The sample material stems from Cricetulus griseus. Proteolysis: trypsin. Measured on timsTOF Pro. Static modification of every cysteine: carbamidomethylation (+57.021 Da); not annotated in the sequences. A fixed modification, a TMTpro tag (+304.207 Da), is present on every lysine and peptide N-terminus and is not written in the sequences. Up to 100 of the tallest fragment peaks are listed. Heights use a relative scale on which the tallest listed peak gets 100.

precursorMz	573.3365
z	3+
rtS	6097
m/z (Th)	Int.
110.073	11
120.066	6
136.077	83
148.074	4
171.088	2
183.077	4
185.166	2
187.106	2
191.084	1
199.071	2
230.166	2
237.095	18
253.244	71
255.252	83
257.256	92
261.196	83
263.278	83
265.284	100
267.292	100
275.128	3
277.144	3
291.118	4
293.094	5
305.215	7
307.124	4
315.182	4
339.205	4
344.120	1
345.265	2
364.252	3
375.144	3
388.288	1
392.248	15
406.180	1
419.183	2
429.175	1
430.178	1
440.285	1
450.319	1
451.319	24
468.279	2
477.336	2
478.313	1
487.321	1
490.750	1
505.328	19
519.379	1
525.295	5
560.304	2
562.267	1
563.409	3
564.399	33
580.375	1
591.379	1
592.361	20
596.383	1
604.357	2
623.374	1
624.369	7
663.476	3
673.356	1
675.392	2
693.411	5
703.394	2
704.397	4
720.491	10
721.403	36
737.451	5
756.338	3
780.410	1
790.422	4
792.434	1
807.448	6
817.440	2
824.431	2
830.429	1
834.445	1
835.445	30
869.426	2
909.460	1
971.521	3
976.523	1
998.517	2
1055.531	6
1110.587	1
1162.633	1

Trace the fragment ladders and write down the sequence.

The precursor ion (m/z 573.3365, charge 3+) has a neutral mass of 1716.988 Da.

Start at 19.018 (water plus a proton) and follow the y series from the C-terminus:
y1 451.319: +432.301 = K(+304.21)
y2 564.399: +113.080 = L/I
y3 663.476: +99.077 = V
y4 720.491: +57.015 = G
Final y -> MH+: 997.50 = unidentified residues

b series read N-terminus first; origin at a proton (1.007):
b1 392.248: +391.241 = S with the terminal +304.21
b2 505.328: +113.080 = L/I
b3 592.361: +87.033 = S
b4 721.403: +129.042 = E
b5 835.445: +114.042 = N
b6 998.517: +163.072 = Y
b7 1055.531: +57.014 = G
Last b ion to MH+ minus water: 644.45 = unidentified residues

Matched to SLSENYGVLK, 1716.991 Da calc. Note that the steps do not separate L from I.

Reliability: confident, 99%
Fragment ions: 451.32 (y1), 564.40 (y2), 663.48 (y3), 720.49 (y4), 392.25 (b1), 505.33 (b2), 592.36 (b3), 721.40 (b4), 835.45 (b5), 998.52 (b6), 1055.53 (b7), 487.32 (b2-H2O), 703.39 (b4-H2O), 817.44 (b5-H2O), 364.25 (a1), 477.34 (a2), 693.41 (a4), 807.45 (a5), 136.08 (Y immonium), 305.22 (cleaved tag)